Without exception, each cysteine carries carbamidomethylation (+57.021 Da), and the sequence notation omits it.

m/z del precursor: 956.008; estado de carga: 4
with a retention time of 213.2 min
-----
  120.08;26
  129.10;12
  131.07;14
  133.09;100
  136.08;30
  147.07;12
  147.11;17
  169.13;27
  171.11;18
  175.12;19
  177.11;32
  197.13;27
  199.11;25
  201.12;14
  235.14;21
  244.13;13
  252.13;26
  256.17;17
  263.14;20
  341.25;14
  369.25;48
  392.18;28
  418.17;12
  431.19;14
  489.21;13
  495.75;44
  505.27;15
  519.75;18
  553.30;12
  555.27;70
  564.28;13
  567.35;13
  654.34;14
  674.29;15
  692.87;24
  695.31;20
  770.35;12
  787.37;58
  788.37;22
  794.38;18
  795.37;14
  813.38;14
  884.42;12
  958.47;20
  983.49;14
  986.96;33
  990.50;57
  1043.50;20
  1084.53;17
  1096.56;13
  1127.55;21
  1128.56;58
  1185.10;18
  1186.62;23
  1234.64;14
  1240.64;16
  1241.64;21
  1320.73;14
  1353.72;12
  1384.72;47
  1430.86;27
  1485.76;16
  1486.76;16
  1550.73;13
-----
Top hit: AM[+15.9949]QAAGQIPATALLPTMTPDGLAVTPTPVPVVGSQM[+15.9949]TR (0.90)
Molecular formula: C165H278N44O53S3; Cleavages seen: 14 of 37; Protein: Splicing factor U2AF 65 kDa subunit (U2AF2, P26368); Species: Homo sapiens; Observed mass: 3820.003 Da; Order taken from the database: A1-A4, G6-Q7, P9-A12, P15-V24, P26-T27, P28-V29, P30-V31, G33-T37
Fragment annotation: y1 (175.12), y6 (695.31), y7 (794.38), y9 (990.50), y9++ (495.75), y11 (1186.62), y13 (1384.72), y13++ (692.87), y14 (1485.76), y24++ (1234.64), b4 (418.17), b5 (489.21), b7 (674.29), b8 (787.37), b12 (1127.55), b13 (1240.64), b14 (1353.72), b8-NH3 (770.35), internal ATA (244.13), internal VVG (256.17), internal PTMT (431.19), internal PDGLAV (553.30), internal PATALL (567.35), b13 isotope (1241.64), y14 isotope (1486.76)

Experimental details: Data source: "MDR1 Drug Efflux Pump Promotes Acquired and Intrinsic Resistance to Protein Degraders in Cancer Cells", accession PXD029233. Sample from Homo sapiens. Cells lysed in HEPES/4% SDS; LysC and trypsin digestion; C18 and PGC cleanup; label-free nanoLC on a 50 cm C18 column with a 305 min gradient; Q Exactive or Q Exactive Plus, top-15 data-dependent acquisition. Sample details: strain: SUM159; material: cancer cells; resistance: MZ1-resistant; extract: total proteome. Digested with trypsin. For these spectra the fragmentation method was HCD.